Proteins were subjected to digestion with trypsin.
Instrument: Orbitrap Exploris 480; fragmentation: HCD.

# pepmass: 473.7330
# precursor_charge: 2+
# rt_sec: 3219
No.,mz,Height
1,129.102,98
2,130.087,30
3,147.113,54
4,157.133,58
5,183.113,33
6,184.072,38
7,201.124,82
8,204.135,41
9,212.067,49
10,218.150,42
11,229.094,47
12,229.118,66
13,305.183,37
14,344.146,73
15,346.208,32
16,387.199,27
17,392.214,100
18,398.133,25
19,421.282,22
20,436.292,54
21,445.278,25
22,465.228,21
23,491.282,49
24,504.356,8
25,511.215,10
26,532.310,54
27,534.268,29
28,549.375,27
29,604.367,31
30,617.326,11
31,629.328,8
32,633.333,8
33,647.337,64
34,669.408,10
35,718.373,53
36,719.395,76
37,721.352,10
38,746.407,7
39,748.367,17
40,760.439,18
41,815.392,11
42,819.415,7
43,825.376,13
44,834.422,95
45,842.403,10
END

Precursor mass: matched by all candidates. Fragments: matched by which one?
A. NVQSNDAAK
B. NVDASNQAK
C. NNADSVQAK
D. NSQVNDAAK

Chosen: C (NNADSVQAK). b and y ions matched in the spectrum: 2 for A, 3 for B, 8 for C and 3 for D.

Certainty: firm
Ion assignments:
y(1)	147.113
y(2)	218.150
y(3)	346.208
y(4)	445.278
y(5)	532.310
y(6)	647.337
y(7)	718.373
b(2)	229.094
y(1)-H2O	129.102
y(1)-NH3	130.087
y(2)-NH3	201.124
y(6)-H2O	629.328
y(8)-NH3	815.392
b(2)-NH3	212.067
b(4)-NH3	398.133